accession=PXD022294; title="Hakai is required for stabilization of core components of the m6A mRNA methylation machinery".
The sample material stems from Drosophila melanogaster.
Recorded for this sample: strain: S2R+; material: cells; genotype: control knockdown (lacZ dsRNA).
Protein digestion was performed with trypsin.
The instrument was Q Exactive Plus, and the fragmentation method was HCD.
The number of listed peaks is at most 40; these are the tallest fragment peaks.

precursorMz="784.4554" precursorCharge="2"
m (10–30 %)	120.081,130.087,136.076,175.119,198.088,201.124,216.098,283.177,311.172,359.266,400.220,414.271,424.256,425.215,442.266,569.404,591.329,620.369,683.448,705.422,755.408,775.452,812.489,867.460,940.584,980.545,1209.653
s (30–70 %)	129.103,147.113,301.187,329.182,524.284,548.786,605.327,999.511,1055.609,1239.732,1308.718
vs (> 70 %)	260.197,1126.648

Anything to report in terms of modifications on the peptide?
Modifications to report: none.

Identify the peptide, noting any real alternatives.
* GTGLIADKENPLVLK: 0.99

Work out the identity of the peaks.
147.113 y(1); 260.197 y(2); 359.266 y(3); 569.404 y(5); 683.448 y(6); 812.489 y(7); 940.584 y(8); 1055.609 y(9); 1126.648 y(10); 1239.732 y(11); 620.369 y(11)^2; 705.422 y(13)^2; 216.098 b(3); 329.182 b(4); 442.266 b(5); 999.511 b(10); 548.786 b(11)^2; 1209.653 b(12); 605.327 b(12)^2; 1308.718 b(13); 129.103 y(1)-H2O; 130.087 y(1)-NH3; 198.088 b(3)-H2O; 311.172 b(4)-H2O; 424.256 b(5)-H2O; 867.460 b(9)-H2O; 301.187 a(4); 414.271 a(5); 775.452 prec-H2O^2

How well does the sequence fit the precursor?
That is an error of -1.2 ppm, since the calculated m/z is 784.4563.

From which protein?
Dolichyl-diphosphooligosaccharide--protein glycosyltransferase 48 kDa subunit (Ost48, Q24319), residues 182 to 196.

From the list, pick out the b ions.
b3, b4, b5, b10, b11, b12 and b13.